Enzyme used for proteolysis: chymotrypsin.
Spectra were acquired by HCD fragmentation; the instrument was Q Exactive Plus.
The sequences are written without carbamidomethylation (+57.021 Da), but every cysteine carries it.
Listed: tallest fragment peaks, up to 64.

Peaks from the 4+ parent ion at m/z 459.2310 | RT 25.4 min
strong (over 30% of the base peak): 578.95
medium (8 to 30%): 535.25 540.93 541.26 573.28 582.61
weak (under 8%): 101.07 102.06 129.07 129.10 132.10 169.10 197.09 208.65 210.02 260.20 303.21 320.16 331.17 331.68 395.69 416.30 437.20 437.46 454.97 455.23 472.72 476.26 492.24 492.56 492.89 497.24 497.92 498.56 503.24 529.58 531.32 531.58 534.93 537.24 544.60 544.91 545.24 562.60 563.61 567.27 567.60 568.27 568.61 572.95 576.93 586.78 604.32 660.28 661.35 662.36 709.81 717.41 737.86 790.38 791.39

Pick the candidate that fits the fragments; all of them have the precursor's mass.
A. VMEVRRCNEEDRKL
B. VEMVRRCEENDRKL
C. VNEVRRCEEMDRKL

Choice C, VNEVRRCEEMDRKL. Matched b and y ions by option: 8 for A, 8 for B and 13 for C.

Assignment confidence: confident, 99%
Peak assignments:
y1+ +L	132.10
y2+ +K	260.20
y3+ +R	416.30
y3++	208.65
y4+ +D	531.32
y5+ +M	662.36
y5++	331.68
y11+++	497.92
y12+++ +E	540.93
y13+++ +N	578.95
b9++	586.78
b11++ +MD	709.81
b13+++ +RK	568.27
y11-NH3++	737.86
b2-NH3+	197.09
precursor-NH3++++	454.97
Imm-E	102.06
precursor-NH3++++ M+1	455.23
b13+++ M+1	568.61
Apparently also in the isolation window: GAEGQRPGF/2 at m/z 459.72, with b2+ 129.07, y3+ 320.16, y4+ 476.26, y5+ 604.32, y7+ 790.38